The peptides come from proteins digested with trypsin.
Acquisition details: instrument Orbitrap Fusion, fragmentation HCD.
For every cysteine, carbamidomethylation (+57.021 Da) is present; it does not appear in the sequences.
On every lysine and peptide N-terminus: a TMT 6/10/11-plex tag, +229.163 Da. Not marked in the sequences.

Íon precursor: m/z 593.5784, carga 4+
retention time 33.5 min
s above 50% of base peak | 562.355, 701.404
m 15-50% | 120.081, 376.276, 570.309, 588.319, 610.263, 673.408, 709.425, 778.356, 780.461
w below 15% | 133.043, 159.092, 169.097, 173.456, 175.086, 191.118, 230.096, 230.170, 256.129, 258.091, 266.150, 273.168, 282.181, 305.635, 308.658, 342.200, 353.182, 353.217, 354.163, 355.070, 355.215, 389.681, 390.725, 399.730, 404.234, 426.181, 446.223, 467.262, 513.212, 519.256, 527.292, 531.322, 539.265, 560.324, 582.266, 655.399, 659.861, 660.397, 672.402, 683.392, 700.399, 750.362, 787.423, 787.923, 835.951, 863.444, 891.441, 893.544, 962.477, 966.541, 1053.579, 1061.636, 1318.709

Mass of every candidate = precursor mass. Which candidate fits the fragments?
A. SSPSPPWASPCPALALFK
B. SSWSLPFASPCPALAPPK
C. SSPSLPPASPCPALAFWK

Candidate C.

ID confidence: high
Annotation: {"120.081": "imm(F)", "133.043": "imm(C(cam))", "159.092": "imm(W)", "169.097": "internal PA", "230.096": "internal PC-CO", "230.170": "intact tag", "256.129": "internal PAS", "258.091": "internal PC", "266.150": "internal PPA", "273.168": "y2-NH3^2+", "282.181": "internal PAL", "353.182": "internal PPAS", "353.217": "internal PALA", "355.215": "y3^2+", "376.276": "y1", "404.234": "b2", "426.181": "internal PCPA", "513.212": "internal PASPC", "531.322": "y7^2+", "539.265": "internal PCPAL", "560.324": "a4", "562.355": "y2", "570.309": "b4-H2O", "588.319": "b4", "610.263": "internal PPASPC", "659.861": "y9^2+", "673.408": "a5", "683.392": "b5-H2O", "701.404": "b5", "709.425": "y3", "780.461": "y4", "787.423": "y12^2+", "787.923": "y12^2+ iso1", "835.951": "y13^2+", "893.544": "y5", "966.541": "b8", "1053.579": "b9", "1061.636": "y7", "1318.709": "y9"}